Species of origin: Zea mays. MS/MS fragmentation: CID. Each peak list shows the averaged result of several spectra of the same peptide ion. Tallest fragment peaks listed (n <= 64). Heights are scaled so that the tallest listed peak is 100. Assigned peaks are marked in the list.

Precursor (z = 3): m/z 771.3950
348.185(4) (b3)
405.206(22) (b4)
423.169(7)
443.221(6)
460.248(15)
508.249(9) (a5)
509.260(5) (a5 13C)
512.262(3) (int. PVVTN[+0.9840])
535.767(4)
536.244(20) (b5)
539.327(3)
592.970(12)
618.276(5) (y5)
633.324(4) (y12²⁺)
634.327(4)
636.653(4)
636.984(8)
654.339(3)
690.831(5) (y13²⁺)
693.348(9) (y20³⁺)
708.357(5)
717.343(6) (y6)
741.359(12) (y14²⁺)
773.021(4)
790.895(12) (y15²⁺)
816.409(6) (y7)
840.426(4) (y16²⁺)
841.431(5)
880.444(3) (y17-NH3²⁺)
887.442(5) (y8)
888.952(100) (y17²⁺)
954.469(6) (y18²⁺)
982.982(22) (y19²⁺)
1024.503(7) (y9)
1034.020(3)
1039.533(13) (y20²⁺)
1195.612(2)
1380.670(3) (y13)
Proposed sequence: AYIGMPVVTN[+0.9840]AAVHAVVEEQGR
Probability: 0.99
Formula: C101H162N28O32S